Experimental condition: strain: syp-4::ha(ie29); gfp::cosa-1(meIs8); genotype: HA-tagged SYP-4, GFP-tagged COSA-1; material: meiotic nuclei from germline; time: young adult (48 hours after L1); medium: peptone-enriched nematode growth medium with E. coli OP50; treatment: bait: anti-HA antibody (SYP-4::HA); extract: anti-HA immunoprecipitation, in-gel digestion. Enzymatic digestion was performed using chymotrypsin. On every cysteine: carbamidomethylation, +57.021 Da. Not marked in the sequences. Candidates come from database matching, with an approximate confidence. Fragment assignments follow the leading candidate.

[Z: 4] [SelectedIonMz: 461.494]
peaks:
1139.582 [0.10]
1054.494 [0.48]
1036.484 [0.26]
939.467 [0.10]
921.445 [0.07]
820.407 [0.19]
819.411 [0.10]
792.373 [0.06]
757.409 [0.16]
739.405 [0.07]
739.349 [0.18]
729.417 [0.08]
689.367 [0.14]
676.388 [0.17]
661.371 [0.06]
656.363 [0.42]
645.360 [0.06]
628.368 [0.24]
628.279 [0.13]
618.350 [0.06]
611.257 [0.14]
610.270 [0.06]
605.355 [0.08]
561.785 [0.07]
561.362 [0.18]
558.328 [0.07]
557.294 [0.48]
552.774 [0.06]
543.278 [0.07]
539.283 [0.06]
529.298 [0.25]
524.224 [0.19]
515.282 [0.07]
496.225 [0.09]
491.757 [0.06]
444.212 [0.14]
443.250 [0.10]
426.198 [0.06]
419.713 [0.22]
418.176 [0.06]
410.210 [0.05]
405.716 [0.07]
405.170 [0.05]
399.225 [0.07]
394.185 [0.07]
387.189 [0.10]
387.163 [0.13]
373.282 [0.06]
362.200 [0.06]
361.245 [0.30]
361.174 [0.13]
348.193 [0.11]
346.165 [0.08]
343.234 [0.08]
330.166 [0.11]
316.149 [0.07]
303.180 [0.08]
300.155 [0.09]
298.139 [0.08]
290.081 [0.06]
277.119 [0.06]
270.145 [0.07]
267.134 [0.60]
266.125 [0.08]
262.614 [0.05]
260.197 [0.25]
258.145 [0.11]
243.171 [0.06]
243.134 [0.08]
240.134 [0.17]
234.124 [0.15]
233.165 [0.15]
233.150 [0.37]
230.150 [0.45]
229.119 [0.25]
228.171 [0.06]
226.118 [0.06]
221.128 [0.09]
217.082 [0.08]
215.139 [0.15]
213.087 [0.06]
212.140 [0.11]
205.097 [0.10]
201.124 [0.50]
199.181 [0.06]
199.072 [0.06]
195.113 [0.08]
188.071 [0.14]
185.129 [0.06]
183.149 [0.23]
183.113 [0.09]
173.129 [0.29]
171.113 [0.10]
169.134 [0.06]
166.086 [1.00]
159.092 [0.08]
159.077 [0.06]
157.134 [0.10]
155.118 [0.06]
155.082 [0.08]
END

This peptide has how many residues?
Number of residues: 16.

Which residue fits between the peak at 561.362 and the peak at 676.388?
The interval measures 115.026 and matches aspartate (D), residue mass 115.027.

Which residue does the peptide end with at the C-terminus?
It is leucine or isoleucine (L/I).

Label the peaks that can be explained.
y2 (260.197); y3 (361.245); y5 (561.362); y6 (676.388); b3 (387.163); b4 (524.224); b4^2+ (262.614); b5 (611.257); b6 (739.349); b7^2+ (419.713); b8 (939.467); b9 (1054.494); y2-17 (243.171); y3-18 (343.234); b6-18^2+ (361.174); b7-18 (820.407); b9-18 (1036.484); a4 (496.225); int. VTD-18 (298.139); int. VTD (316.149); int. TDI (330.166)

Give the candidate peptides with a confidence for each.
DRDHSKVTDIDSLTKL (confidence 99%)

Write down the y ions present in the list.
y2, y3, y5 and y6.

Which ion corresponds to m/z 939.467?
m/z 939.467 is due to b8, that is, the first 8 residues (DRDHSKVT), charge 1+.

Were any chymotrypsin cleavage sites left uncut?
Uncut after L13; total 1.